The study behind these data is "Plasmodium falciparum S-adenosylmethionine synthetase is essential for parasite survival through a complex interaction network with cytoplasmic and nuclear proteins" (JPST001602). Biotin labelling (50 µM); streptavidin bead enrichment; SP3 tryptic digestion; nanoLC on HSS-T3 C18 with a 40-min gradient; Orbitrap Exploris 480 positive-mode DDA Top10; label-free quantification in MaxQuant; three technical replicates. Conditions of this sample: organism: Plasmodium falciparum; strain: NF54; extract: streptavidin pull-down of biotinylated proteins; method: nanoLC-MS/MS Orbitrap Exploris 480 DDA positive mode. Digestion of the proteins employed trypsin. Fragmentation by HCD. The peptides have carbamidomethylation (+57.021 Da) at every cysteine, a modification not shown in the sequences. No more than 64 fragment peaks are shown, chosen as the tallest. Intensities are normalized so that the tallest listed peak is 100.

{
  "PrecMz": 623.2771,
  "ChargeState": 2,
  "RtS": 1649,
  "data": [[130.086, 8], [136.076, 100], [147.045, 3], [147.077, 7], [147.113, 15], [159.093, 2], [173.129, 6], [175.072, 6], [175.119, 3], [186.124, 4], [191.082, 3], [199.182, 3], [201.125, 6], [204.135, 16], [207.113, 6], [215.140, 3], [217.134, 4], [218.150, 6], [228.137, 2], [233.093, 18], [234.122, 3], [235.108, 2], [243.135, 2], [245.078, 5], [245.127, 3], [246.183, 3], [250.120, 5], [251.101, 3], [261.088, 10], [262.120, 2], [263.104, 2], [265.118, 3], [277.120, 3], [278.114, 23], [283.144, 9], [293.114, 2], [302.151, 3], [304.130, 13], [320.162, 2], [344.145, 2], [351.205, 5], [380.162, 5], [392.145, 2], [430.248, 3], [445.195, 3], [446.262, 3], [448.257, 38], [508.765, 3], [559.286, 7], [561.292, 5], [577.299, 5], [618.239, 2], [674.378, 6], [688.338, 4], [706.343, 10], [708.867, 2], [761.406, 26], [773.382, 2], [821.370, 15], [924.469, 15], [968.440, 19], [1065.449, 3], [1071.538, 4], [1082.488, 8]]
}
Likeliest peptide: YNFDEEPFGK
Conf.: 99%
Mods: none | Cleavages seen: 9 of 9 | Residues the ladder does not order: none
Fragment ions: 130.086 y(1)-17; 136.076 Y immonium; 147.113 y(1); 186.124 y(2)-18; 204.135 y(2); 217.134 int. PF-28; 234.122 int. NF-28; 235.108 int. FD-28; 245.078 int. DE; 245.127 int. PF; 250.120 a(2); 261.088 b(2)-17; 262.120 int. NF; 263.104 int. FD; 278.114 b(2); 302.151 int. PFG; 351.205 y(3); 392.145 int. FDE; 430.248 y(4)-18; 448.257 y(4); 559.286 y(5)-18; 577.299 y(5); 688.338 y(6)-18; 706.343 y(6); 821.370 y(7); 968.440 y(8); 1065.449 y(9)-17; 1082.488 y(9)
Looks chimeric with: SSFYSIDEVAK [z=2] - 175.072 b(2); 218.150 y(2); 446.262 y(4); 561.292 y(5); 674.378 y(6); 761.406 y(7); 924.469 y(8); 1071.538 y(9)